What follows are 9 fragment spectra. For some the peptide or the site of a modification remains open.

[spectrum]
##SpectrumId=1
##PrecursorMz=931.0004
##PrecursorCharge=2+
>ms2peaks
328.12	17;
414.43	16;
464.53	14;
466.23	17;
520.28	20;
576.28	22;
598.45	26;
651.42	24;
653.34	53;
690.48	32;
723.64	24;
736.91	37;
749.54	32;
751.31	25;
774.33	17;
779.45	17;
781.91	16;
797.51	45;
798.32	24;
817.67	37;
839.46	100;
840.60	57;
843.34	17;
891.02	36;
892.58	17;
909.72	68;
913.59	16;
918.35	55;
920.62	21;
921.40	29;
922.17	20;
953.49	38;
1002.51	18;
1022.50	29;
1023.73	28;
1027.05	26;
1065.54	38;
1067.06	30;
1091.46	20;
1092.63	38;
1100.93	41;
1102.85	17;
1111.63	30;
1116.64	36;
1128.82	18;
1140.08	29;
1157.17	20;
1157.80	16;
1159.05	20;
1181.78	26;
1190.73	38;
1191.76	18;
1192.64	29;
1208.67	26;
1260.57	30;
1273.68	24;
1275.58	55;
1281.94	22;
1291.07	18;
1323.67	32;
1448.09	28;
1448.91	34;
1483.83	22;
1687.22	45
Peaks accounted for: y5 653.34 | y7 839.46 | y9 1065.54 | y13 1448.09 | b4 414.43 | b9 909.72 | b10 1022.50 | b12 1208.67 | b8-17 779.45 | b9-17 892.58 | b12-18 1190.73 | y7 13C 840.60
Suggested sequence: DIANPLATILSVAM(ox)M(ox)LR
Est. probability: 0.55
Competing matches: DLANPLATILSVAM(ox)M(ox)LR (confidence 0.35)
The sequence fits with Ile and with Leu.

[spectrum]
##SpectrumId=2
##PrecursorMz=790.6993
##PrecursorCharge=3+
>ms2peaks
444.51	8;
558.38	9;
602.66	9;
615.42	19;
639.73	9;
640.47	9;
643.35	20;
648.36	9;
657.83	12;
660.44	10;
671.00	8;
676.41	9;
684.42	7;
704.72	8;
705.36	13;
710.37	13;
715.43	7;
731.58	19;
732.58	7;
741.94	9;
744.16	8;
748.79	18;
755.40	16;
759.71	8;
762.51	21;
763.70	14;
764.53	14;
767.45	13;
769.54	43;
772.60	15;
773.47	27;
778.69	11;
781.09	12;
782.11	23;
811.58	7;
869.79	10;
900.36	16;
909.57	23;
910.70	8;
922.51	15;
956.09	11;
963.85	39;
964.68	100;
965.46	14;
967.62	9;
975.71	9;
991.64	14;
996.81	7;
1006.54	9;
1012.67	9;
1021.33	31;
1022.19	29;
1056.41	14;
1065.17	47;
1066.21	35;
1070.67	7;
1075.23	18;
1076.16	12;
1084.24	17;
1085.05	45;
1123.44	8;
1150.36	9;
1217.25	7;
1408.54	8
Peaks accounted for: y6 558.38 | y7 615.42 | y8 762.51 | y9 909.57 | y11(2+) 602.66 | y18(2+) 963.85 | y18(3+) 643.35 | y19(2+) 1021.33 | y20(2+) 1065.17 | y22(2+) 1150.36 | y22(3+) 767.45 | b8 811.58 | b13(2+) 657.83 | b14(2+) 731.58 | b21(2+) 1084.24 | b21-18(2+) 1075.23 | y9 13C 910.70
Suggested sequence: AGLSDPNRPDGSFM(ox)FM(ox)GPTGVGK
Est. probability: 0.99
Competing matches: n/a

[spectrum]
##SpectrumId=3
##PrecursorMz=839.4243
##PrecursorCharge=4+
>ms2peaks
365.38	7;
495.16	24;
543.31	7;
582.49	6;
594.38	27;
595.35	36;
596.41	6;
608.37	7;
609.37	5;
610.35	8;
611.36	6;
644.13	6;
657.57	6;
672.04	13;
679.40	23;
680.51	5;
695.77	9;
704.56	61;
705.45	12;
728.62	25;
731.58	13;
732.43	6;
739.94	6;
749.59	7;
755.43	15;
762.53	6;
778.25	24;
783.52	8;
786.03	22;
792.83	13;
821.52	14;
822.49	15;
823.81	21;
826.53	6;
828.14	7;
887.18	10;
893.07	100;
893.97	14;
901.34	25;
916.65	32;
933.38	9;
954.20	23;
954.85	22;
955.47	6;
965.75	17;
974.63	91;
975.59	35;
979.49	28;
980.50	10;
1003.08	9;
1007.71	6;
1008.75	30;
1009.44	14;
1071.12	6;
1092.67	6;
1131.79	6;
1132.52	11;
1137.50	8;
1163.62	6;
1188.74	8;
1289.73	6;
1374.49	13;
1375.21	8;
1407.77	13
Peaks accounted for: y4 495.16 | y5 608.37 | y6 679.40 | y7 778.25 | y9 979.49 | y10 1092.67 | y11 1163.62 | y11(2+) 582.49 | y13 1407.77 | y13(2+) 704.56 | y16(2+) 893.07 | b3 365.38 | b14(2+) 672.04 | b15(2+) 728.62 | b16(2+) 786.03 | b18(2+) 901.34 | b19(2+) 974.63 | b21(3+) 731.58 | b22(2+) 1132.52 | b23(2+) 1188.74 | b23(3+) 792.83 | b27(2+) 1374.49 | b27(3+) 916.65 | b28(3+) 954.20 | b29(3+) 1008.75 | y6 13C 680.51 | y9 13C 980.50
Suggested sequence: HVKPNPNAGVTGGIIDTEM(ox)PM(ox)AISNVAIYNAK
Est. probability: 0.90
Competing matches: n/a

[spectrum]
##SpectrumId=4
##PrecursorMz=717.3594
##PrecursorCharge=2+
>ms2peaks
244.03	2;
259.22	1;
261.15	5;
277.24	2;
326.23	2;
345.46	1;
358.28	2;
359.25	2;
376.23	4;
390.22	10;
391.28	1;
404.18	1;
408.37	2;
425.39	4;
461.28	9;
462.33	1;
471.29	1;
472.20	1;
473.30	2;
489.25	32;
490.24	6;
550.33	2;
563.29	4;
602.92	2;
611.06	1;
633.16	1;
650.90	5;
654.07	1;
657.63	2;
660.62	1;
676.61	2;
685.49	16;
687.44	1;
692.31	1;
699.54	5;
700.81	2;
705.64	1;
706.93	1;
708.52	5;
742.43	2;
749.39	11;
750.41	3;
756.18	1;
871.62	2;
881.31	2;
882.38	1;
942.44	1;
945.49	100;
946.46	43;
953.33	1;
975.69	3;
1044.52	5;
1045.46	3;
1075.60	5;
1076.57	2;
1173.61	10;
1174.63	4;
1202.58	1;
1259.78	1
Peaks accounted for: y5 563.29 | y7 749.39 | y9 945.49 | y9(2+) 473.30 | y10 1044.52 | y11 1173.61 | b2 261.15 | b3 390.22 | b4 489.25 | b6 685.49 | b7 742.43 | a4 461.28 | precursor-18(2+) 708.52 | b3 13C 391.28 | b4 13C 490.24 | y7 13C 750.41 | y9 13C 946.46 | y10 13C 1045.46
Suggested sequence: LM(ox)EVPVGEAM(ox)LGR
Est. probability: 0.99
Competing matches: n/a

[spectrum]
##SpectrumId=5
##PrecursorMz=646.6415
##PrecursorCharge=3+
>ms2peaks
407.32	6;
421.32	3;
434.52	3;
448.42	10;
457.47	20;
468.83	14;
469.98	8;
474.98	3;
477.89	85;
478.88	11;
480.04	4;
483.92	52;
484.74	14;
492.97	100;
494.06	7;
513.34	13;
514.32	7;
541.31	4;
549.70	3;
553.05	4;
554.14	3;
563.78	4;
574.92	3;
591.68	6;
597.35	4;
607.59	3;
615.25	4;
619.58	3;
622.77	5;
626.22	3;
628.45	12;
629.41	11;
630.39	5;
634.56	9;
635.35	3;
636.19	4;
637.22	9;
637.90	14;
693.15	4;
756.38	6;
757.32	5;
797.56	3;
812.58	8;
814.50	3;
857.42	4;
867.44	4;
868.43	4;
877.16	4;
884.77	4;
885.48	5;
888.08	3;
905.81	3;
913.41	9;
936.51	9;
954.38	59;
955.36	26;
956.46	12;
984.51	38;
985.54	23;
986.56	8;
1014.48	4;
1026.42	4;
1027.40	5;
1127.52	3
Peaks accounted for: y6 756.38 | y7 857.42 | y8 954.38 | y8(2+) 477.89 | y9(2+) 513.34 | y10(2+) 563.78 | b7 812.58 | b8 913.41 | b8(2+) 457.47 | b9 984.51 | b9(2+) 492.97 | b10(2+) 541.31 | y8-18(2+) 468.83 | b8-18(2+) 448.42 | b9-18(2+) 483.92 | y8 13C 955.36 | b9 13C 985.54
Suggested sequence: KGHYLNVTAPTSDEM(ox)MK
Est. probability: 0.50
Competing matches: KGHYLNVTAPTSDEMM(ox)K (confidence 0.50)
The fragments leave the site open.

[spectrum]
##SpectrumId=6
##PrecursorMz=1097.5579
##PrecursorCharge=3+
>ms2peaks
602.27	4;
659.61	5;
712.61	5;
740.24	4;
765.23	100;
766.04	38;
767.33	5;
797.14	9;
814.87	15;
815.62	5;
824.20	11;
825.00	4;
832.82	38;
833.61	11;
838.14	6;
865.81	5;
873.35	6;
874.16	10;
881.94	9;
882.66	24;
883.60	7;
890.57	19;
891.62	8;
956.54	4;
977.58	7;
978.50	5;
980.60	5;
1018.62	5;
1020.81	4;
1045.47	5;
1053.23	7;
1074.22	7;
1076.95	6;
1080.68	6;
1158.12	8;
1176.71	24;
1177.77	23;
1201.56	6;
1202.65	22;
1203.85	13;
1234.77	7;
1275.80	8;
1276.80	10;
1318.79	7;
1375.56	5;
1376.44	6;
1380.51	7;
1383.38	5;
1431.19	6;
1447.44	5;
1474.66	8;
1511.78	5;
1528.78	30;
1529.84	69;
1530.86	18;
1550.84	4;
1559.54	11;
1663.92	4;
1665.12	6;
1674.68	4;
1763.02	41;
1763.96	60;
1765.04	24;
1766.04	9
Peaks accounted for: y8 890.57 | y9 977.58 | y11 1202.65 | y12(2+) 659.61 | y14 1528.78 | y15(2+) 814.87 | b16(2+) 797.14 | b17 1663.92 | b17(2+) 832.82 | b18 1763.02 | b18(2+) 881.94 | y14-17 1511.78 | y14(2+) or b9-18 765.23 | y8 13C 891.62 | y9 13C 978.50 | y11 13C 1203.85
Suggested sequence: AVDAALGNAHITVNMNAVPNDPQSPFITSGIR
Est. probability: 0.90
Competing matches: n/a

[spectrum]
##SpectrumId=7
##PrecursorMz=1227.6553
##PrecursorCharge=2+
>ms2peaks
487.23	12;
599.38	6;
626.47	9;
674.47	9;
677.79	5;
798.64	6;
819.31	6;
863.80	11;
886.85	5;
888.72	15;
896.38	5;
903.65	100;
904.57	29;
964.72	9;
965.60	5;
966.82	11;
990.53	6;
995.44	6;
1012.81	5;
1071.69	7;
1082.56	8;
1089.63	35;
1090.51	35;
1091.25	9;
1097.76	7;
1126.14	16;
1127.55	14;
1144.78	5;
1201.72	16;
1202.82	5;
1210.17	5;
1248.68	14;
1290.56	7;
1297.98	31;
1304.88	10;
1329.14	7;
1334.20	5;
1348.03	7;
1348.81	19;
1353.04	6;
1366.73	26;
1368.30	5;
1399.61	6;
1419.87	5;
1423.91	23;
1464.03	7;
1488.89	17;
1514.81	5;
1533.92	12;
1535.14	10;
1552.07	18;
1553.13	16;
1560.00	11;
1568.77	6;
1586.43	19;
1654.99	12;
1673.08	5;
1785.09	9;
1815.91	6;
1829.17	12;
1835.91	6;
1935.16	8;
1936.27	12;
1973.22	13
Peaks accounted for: y8 903.65 | y10 1089.63 | y11 1202.82 | y14 1488.89 | y15 1560.00 | y16 1673.08 | y17(2+) 886.85 | y18 1829.17 | y19(2+) 964.72 | b7 626.47 | b11 966.82 | b17 1552.07 | b21 1935.16 | y10-18 1071.69 | y16-18 1654.99 | b15-18 1348.03 | b17-18 1533.92 | y8 13C 904.57 | b17 13C 1553.13
Suggested sequence: IGVGEAVGVIAAQSIGEPGTQLTMR
Est. probability: 0.90
Competing matches: n/a

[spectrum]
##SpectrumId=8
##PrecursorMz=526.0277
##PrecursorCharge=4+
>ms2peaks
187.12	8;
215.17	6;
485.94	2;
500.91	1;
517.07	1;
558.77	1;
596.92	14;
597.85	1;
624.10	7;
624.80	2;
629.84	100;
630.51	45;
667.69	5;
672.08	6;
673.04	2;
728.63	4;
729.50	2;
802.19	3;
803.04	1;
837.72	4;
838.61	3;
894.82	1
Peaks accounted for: y11(2+) 672.08 | y12(2+) 728.63 | y13(2+) 802.19 | y14(2+) 837.72 | y15(3+) 596.92 | y17(3+) 667.69 | b2 215.17 | a2 187.12
Suggested sequence: TLVNAFLDDMHRPALPYK
Est. probability: 0.90
Competing matches: n/a

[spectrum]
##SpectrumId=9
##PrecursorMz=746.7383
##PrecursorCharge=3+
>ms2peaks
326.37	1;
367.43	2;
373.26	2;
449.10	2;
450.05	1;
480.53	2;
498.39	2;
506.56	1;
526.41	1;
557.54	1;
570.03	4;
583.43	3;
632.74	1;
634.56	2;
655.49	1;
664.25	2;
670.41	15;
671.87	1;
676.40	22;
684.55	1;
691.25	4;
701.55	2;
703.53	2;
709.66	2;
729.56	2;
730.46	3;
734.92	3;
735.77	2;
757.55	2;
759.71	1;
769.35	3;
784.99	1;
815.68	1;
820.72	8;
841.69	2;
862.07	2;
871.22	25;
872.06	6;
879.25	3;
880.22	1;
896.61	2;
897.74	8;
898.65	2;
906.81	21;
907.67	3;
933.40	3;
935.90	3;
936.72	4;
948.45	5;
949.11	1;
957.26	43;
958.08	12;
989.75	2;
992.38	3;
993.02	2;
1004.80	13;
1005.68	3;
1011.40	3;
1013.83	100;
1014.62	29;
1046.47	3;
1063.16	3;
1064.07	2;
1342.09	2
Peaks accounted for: y5 583.43 | y6 670.41 | y10(2+) 570.03 | y14(2+) 820.72 | y15(2+) 871.22 | y16(2+) 906.81 | y17(2+) 957.26 | y18(2+) 1013.83 | y18(3+) 676.40 | y19(2+) 1063.16 | b17(2+) 933.40 | y18-18(2+) 1004.80
Suggested sequence: IVITATQMLESMIHSPIPTR
Est. probability: 0.99
Competing matches: n/a

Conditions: Organisms in this study: Bathymodiolus thermophilus and Bathymodiolus azoricus. Recorded for this sample: material: gill tissue. Enzymatic digestion was performed using trypsin. Fragment m/z values are accurate only to about 0.5.